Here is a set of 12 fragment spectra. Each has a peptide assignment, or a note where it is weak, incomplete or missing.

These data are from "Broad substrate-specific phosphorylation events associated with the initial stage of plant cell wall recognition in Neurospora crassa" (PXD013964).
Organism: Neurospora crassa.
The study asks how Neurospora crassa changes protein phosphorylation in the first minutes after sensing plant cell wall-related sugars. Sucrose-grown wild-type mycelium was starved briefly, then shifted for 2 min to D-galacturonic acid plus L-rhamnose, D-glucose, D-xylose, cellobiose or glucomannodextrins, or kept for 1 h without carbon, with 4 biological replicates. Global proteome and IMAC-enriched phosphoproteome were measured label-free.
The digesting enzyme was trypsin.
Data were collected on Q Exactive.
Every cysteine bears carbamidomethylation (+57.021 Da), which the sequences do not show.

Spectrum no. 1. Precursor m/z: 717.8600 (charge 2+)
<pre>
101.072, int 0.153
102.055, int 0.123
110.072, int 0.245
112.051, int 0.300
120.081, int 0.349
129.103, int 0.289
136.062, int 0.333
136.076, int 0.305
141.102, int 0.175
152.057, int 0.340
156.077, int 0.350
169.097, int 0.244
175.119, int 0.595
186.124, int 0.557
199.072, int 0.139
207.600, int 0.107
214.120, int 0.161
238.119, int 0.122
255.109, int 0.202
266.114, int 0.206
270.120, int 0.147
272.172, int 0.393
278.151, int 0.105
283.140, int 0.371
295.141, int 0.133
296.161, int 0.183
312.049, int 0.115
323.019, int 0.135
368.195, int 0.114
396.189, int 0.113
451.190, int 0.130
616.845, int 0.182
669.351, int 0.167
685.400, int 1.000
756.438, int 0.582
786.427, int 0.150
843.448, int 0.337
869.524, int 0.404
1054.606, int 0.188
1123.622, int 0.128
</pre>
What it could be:
* NVS(+79.97)GQLAPLTAQR | 0.99
Bond coverage: 6 of 12; Source protein: Cytokinesis inhibitor byr4 (NCU01584, V5IR46); Order taken from the database: N1-V2, G4-Q5, P8-Q12
Fragment ions: 101.072 [immonium Q] | 175.119 [y(1)] | 186.124 [a(2)] | 214.120 [b(2)] | 283.140 [b(3)-H3PO4] | 685.400 [y(6)] | 756.438 [y(7)] | 869.524 [y(8)] | 1054.606 [y(10)] | 1123.622 [y(11)-H3PO4]

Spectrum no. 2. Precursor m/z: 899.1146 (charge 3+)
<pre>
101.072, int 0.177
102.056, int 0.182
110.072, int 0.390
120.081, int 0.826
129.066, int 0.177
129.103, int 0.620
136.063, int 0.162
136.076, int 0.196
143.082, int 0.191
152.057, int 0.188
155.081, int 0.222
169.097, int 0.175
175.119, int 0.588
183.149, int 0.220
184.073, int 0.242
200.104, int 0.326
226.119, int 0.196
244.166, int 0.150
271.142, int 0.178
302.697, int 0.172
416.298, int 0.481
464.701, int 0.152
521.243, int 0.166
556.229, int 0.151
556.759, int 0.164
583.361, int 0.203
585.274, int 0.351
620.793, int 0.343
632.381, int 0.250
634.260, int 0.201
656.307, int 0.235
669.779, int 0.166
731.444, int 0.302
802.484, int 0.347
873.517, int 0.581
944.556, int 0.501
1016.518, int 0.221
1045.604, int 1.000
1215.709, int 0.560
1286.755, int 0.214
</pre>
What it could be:
* SMS(+79.97)PSRGGDALAGAAAGITAAAVTDKLR | 0.70
* S(+79.97)MSPSRGGDALAGAAAGITAAAVTDKLR | 0.15
* SMSPS(+79.97)RGGDALAGAAAGITAAAVTDKLR | 0.15
The site of the modification is ambiguous.
Source protein: Dim2-associated protein 1 (dap-1, V5IMT0)
Fragment ions for the first candidate: 101.072 [internal AG-CO] | 129.066 [internal AG] | 143.082 [internal AA] | 175.119 [y(1)] | 200.104 [internal AGA] | 271.142 [internal AGAA] | 416.298 [y(3)] | 464.701 [b(10)-H3PO4(2+)] | 521.243 [b(11)-H3PO4(2+)] | 556.759 [b(12)-H3PO4(2+)] | 585.274 [b(13)-H3PO4(2+)] | 620.793 [b(14)-H3PO4(2+)] | 632.381 [y(5)] | 634.260 [b(13)(2+)] | 656.307 [b(15)-H3PO4(2+)] | 669.779 [b(14)(2+)] | 731.444 [y(6)] | 802.484 [y(7)] | 873.517 [y(8)] | 944.556 [y(9)] | 1045.604 [y(10)] | 1215.709 [y(12)] | 1286.755 [y(13)]

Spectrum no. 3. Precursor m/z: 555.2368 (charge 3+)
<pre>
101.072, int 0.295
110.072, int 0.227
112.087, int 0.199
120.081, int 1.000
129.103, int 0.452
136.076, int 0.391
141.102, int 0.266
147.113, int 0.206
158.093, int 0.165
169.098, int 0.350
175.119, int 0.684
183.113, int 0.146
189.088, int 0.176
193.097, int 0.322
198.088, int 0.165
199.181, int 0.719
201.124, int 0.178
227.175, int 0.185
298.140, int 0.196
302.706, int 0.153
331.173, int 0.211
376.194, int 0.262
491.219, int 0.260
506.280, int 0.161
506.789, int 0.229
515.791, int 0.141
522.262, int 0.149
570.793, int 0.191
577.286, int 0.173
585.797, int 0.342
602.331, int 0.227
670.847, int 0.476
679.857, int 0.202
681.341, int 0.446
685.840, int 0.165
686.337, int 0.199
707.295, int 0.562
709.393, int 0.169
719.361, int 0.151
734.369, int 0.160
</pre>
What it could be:
* NS(+79.97)SLASAFVSEDSNR | 0.40
* NSSLAS(+79.97)AFVSEDSNR | 0.30
* NSS(+79.97)LASAFVSEDSNR | 0.20
The site of the modification is ambiguous.
Source protein: Spindle poison sensitivity protein Scp3 (NCU05007, Q7RWD0)
Fragment ions for the first candidate: 112.087 [immonium R-NH3] | 120.081 [immonium F] | 158.093 [y(1)-NH3] | 175.119 [y(1)] | 376.194 [y(3)] | 491.219 [y(4)] | 707.295 [y(6)]

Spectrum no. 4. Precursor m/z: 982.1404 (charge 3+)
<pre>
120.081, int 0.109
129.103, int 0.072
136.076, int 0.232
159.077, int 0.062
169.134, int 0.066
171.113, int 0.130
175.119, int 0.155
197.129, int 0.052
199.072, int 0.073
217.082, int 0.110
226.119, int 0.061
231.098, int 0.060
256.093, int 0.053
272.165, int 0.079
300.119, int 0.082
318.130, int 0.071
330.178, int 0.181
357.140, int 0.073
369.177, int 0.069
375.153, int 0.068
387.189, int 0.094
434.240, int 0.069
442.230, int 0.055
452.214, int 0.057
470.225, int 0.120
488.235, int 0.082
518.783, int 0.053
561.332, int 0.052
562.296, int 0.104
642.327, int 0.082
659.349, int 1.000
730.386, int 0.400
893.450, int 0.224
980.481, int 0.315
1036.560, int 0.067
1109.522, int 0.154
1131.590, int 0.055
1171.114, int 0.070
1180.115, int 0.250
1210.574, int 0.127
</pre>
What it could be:
* LGTDTPPVRPVS(+79.97)AYSLTESYAPGAGTTR | 0.50
* LGTDTPPVRPVSAYS(+79.97)LTESYAPGAGTTR | 0.45
The site of the modification is ambiguous.
Source protein: Chitin synthase 1 (chs-1, P29070)
Fragment ions for the first candidate: 136.076 [immonium Y] | 159.077 [internal GT] | 169.134 [internal PV-CO] | 171.113 [b(2)] | 175.119 [y(1)] | 197.129 [internal PV] | 199.072 [internal TD-H2O] | 217.082 [internal TD] | 226.119 [internal APG] | 231.098 [internal TE] | 300.119 [internal TDT-H2O] | 318.130 [internal TDT] | 330.178 [y(7)(2+)] | 369.177 [b(4)-H2O] | 375.153 [internal GTDT] | 387.189 [b(4)] | 434.240 [y(4)] | 470.225 [b(5)-H2O] | 488.235 [b(5)] | 562.296 [y(6)] | 642.327 [y(7)-NH3] | 659.349 [y(7)] | 730.386 [y(8)] | 893.450 [y(9)] | 980.481 [y(10)] | 1109.522 [y(11)] | 1131.590 [y(22)-H3PO4(2+)] | 1180.115 [y(23)-H3PO4(2+)] | 1210.574 [y(12)]

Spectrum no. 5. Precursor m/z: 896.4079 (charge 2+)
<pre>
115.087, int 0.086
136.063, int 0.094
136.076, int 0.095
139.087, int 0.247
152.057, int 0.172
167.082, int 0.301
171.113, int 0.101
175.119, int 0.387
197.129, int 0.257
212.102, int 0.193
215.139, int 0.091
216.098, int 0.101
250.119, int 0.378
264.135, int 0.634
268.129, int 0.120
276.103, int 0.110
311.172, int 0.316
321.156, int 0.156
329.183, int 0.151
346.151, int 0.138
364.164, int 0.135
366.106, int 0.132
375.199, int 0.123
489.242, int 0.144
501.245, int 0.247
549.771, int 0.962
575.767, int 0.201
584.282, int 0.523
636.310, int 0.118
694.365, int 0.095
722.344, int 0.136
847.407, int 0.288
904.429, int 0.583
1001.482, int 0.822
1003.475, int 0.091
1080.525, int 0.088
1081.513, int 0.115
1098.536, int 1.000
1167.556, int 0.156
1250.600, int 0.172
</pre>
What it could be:
* LTNPTS(+79.97)PPGPNFNAER | 0.99
Bond coverage: 10 of 15; Source protein: Serine/threonine-protein kinase TOR (NCU05608, Q7S6V7); Order taken from the database: L1-T2, P4-S6, P10-N11, A14-E15
Fragment ions: 175.119 [y(1)] | 197.129 [b(2)-H2O] | 212.102 [internal NP] | 215.139 [b(2)] | 216.098 [internal TN] | 311.172 [b(3)-H2O] | 329.183 [b(3)] | 366.106 [internal PTS(+79.97)] | 375.199 [y(3)] | 489.242 [y(4)] | 501.245 [y(9)(2+)] | 549.771 [y(10)(2+)] | 584.282 [y(11)-H3PO4(2+)] | 636.310 [y(5)] | 847.407 [y(7)] | 904.429 [y(8)] | 1001.482 [y(9)] | 1080.525 [y(10)-H2O] | 1081.513 [y(10)-NH3] | 1098.536 [y(10)] | 1167.556 [y(11)-H3PO4]

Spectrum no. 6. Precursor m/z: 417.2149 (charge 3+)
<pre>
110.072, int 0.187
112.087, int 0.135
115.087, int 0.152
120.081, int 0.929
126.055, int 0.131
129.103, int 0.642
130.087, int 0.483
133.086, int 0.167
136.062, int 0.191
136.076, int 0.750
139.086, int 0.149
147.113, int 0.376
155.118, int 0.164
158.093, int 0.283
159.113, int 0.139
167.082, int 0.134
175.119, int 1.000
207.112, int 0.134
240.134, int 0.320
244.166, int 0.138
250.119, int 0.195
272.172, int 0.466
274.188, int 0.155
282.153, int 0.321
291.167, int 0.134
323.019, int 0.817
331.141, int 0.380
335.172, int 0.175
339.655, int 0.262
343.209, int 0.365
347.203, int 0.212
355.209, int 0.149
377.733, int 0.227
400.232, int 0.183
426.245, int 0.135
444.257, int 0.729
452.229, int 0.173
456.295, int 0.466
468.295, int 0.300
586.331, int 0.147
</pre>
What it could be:
* QSS(+79.97)LSVRPPAK | 0.30
* QS(+79.97)SLSVRPPAK | 0.25
* anything else | 0.45
The site of the modification is ambiguous.
Fragment ions for the first candidate: 112.087 [immonium R-NH3] | 129.103 [y(1)-H2O] | 130.087 [y(1)-NH3] | 147.113 [y(1)] | 377.733 [y(7)(2+)]

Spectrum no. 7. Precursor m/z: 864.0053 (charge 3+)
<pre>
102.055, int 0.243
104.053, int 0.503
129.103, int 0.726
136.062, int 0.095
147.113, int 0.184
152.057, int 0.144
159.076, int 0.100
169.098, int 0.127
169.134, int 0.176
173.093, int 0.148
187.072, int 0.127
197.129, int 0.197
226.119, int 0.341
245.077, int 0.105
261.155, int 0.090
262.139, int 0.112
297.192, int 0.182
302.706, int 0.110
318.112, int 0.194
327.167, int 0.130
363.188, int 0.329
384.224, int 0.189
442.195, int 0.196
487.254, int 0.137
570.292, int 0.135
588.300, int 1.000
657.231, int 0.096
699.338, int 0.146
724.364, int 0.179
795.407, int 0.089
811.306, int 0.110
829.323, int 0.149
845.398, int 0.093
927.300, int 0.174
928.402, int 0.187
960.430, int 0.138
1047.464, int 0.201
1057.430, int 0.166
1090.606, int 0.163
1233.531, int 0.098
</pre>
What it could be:
* TAVS(+79.97)EDEDVEMADASDEQPQTDK | 0.95
Bond coverage: 10 of 22; Source protein: PWWP domain-containing protein (crf4-3, Q7SH45); Order taken from the database: T1-A2, V3-D8, V9-A12, D13-A14, E17-Q18, P19-Q20
Fragment ions: 102.055 [immonium E] | 104.053 [immonium M] | 129.103 [y(1)-H2O] | 147.113 [y(1)] | 159.076 [internal AS] | 173.093 [b(2)] | 187.072 [internal AD] | 226.119 [internal QP] | 245.077 [internal ED] | 262.139 [y(2)] | 318.112 [internal MAD] | 327.167 [internal PQT] | 363.188 [y(3)] | 442.195 [internal PQTD] | 570.292 [y(5)-H2O] | 588.300 [y(5)] | 699.338 [y(6)-NH3] | 829.323 [b(8)-H3PO4] | 845.398 [y(7)] | 927.300 [b(8)] | 928.402 [b(9)-H3PO4] | 960.430 [y(8)] | 1047.464 [y(9)] | 1057.430 [b(10)-H3PO4] | 1233.531 [y(11)]

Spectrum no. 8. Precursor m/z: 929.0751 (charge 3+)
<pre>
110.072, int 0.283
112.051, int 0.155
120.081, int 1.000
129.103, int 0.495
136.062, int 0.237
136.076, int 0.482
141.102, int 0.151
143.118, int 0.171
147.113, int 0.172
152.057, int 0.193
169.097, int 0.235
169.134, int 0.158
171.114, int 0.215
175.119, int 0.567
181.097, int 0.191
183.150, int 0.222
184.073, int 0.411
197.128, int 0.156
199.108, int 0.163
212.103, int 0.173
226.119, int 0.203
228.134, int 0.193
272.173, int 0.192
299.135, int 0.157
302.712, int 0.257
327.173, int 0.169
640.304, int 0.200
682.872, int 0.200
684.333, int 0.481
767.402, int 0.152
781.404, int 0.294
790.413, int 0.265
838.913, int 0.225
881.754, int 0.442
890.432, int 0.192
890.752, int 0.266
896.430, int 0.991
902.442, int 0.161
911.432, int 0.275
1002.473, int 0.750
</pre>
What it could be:
* RTS(+79.97)IEDPDDDEAEEIFVSRPTGAR | 0.60
* RT(+79.97)SIEDPDDDEAEEIFVSRPTGAR | 0.30
The site of the modification is ambiguous.
Source protein: Extragenic suppressor of kinetochore protein 1 (NCU15835, V5IMC7)
Fragment ions for the first candidate: 120.081 [immonium F] | 175.119 [y(1)] | 684.333 [b(6)-H3PO4] | 781.404 [y(14)(2+)] | 838.913 [y(15)(2+)] | 896.430 [y(16)(2+)] | 1002.473 [y(18)(2+)]

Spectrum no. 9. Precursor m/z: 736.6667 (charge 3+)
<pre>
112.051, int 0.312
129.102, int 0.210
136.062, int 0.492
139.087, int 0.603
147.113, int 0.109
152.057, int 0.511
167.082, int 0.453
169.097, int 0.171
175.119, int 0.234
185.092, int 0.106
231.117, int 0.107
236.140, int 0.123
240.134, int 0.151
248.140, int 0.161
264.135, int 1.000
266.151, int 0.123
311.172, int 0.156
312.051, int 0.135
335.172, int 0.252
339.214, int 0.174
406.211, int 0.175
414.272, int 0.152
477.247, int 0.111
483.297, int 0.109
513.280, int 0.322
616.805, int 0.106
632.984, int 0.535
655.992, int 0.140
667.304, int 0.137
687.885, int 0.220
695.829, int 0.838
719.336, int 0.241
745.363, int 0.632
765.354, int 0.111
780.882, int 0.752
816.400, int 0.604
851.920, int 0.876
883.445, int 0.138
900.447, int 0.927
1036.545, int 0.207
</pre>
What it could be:
* GSS(+79.97)PPAAAVGGSSAMGSSRPPSGR | 0.60
* GS(+79.97)SPPAAAVGGSSAMGSSRPPSGR | 0.30
The site of the modification is ambiguous.
Source protein: tRNA-splicing endonuclease (NCU02036, Q1K916)
Fragment ions for the first candidate: 167.082 [internal PS-H2O] | 169.097 [internal PA] | 175.119 [y(1)] | 185.092 [internal PS] | 240.134 [internal PAA] | 248.140 [y(5)-H2O(2+)] | 266.151 [internal PPA] | 311.172 [internal PAAA] | 513.280 [y(5)] | 632.984 [y(21)(3+)] | 695.829 [y(15)(2+)] | 745.363 [y(16)(2+)] | 780.882 [y(17)(2+)] | 816.400 [y(18)(2+)] | 851.920 [y(19)(2+)] | 883.445 [y(9)-NH3]

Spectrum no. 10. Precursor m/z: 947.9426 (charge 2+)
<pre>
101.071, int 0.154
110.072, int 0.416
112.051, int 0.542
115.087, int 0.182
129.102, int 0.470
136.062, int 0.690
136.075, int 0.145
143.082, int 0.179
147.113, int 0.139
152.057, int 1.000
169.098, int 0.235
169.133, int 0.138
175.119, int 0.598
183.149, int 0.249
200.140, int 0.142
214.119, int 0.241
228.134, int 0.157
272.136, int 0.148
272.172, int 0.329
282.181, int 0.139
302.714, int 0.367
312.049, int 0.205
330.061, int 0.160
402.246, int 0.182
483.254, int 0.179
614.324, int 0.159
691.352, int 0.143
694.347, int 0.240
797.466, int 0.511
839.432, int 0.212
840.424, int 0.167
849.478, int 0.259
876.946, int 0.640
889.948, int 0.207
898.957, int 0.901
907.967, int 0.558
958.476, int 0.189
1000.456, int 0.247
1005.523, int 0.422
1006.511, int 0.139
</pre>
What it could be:
* (+42.01)-TEPIAHTPS(+79.97)PQPDLNR | 0.55
* (+42.01)-TEPIAHT(+79.97)PSPQPDLNR | 0.35
The site of the modification is ambiguous.
Source protein: RGS domain-containing protein (NCU08343, Q7SGS0)
Fragment ions for the first candidate: 101.071 [immonium Q] | 110.072 [immonium H] | 175.119 [y(1)] | 272.136 [y(2)-NH3] | 282.181 [internal PIA] | 402.246 [y(3)] | 483.254 [b(4)] | 614.324 [y(5)] | 691.352 [b(6)] | 839.432 [y(7)] | 898.957 [precursor-H3PO4(2+)] | 958.476 [b(9)-H3PO4] | 1005.523 [y(9)-H3PO4]

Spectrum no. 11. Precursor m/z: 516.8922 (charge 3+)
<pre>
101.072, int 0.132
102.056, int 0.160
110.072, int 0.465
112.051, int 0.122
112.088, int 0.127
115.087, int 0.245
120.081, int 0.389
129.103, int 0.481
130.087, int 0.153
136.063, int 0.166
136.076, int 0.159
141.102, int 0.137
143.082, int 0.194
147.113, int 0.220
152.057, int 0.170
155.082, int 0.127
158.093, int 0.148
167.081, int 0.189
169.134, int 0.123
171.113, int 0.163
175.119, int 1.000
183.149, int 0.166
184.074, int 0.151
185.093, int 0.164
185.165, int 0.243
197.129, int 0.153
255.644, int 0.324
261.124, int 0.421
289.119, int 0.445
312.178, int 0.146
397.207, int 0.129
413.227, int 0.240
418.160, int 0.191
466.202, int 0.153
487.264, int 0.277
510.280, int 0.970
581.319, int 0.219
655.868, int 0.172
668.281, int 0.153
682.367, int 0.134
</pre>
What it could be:
* S(+79.97)TAHSMATTAPTHR | 0.40
* STAHS(+79.97)MATTAPTHR | 0.30
* ST(+79.97)AHSMATTAPTHR | 0.25
The site of the modification is ambiguous.
Source protein: BHLH domain-containing protein (NCU05970, Q7RU12)
Fragment ions for the first candidate: 110.072 [immonium H] | 112.088 [immonium R-NH3] | 158.093 [y(1)-NH3] | 175.119 [y(1)] | 255.644 [y(4)(2+)] | 312.178 [y(2)] | 413.227 [y(3)] | 466.202 [b(5)-H3PO4] | 510.280 [y(4)] | 581.319 [y(5)] | 668.281 [b(7)-H3PO4] | 682.367 [y(6)]

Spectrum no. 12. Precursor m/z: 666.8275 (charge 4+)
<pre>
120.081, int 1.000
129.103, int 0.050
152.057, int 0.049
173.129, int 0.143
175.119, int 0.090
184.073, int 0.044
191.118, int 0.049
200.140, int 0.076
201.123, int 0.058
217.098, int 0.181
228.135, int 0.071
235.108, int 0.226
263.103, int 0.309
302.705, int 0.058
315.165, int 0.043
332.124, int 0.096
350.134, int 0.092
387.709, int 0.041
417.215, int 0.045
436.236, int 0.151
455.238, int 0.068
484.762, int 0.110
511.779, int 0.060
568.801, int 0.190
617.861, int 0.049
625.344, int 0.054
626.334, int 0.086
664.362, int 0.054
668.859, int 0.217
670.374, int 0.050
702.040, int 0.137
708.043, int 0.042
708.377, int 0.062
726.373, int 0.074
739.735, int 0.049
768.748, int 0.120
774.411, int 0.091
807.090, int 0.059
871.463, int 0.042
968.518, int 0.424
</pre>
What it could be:
* FDSLNLS(+79.97)NAGSRPRTPPPSSSALGR | 0.35
* FDSLNLSNAGS(+79.97)RPRTPPPSSSALGR | 0.35
* FDSLNLSNAGSRPRT(+79.97)PPPSSSALGR | 0.15
* anything else | 0.15
The site of the modification is ambiguous.
Source protein: TBC1 domain family member 22A (NCU04241, Q7S7T4)
Fragment ions for the first candidate: 120.081 [immonium F] | 173.129 [internal SL-CO] | 175.119 [y(1)] | 200.140 [internal LN-CO] | 201.123 [internal SL] | 228.135 [internal LN] | 235.108 [a(2)] | 263.103 [b(2)] | 315.165 [internal SLN] | 332.124 [b(3)-H2O] | 350.134 [b(3)] | 387.709 [y(8)(2+)] | 436.236 [y(9)(2+)] | 484.762 [y(10)(2+)] | 774.411 [y(8)] | 871.463 [y(9)] | 968.518 [y(10)]